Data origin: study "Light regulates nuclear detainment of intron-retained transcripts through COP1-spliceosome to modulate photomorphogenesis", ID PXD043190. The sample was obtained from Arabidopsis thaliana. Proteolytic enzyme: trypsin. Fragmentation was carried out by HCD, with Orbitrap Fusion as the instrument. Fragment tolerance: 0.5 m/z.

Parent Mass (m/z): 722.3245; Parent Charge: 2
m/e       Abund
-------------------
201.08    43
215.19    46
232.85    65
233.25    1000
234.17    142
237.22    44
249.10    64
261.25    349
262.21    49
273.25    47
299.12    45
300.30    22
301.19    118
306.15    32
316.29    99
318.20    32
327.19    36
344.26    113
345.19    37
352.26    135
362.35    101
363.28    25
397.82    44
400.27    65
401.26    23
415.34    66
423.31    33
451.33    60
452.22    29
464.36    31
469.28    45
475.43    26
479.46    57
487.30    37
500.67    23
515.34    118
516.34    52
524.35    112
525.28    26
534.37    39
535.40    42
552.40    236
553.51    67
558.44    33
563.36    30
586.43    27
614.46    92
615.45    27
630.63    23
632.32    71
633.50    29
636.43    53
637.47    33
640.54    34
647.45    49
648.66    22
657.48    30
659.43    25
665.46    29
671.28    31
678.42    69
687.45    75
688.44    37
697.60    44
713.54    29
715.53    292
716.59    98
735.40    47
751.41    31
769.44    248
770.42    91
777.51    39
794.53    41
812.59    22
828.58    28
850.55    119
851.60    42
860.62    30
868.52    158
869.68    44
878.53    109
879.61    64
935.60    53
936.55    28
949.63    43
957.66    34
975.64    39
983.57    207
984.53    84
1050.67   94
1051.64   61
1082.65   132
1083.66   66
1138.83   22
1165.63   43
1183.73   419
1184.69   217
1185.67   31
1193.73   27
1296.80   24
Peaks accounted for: y3 (306.15); y4 (469.28); y5 (632.32); y6 (769.44); y7 (868.52); y8 (983.57); y9 (1082.65); y10 (1183.73); y11 (1296.80); b2 (261.25); b3 (362.35); b7 (812.59); b8 (975.64); b9 (1138.83); y4-H2O (451.33); y5-H2O (614.46); y6-H2O (751.41); y7-H2O (850.55); y10-H2O (1165.63); b3-H2O (344.26); b5-H2O (558.44); b6-H2O (657.48); b7-H2O (794.53); b8-H2O (957.66); a2 (233.25); b3 isotope (363.28); y5-H2O isotope (615.45); y5 isotope (633.50); y6 isotope (770.42); y7-H2O isotope (851.60); y7 isotope (869.68); y8 isotope (984.53); y9 isotope (1083.66); y10 isotope (1184.69)
Proposed peptides: {"FLTVDVHYYGDD": "99%"}
Mods: none
Calculated mass: 1442.6354 Da
Matched intensity: 52%
Backbone bonds with an ion: 9 of 11
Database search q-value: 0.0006
Residues the ladder does not order: G10-D12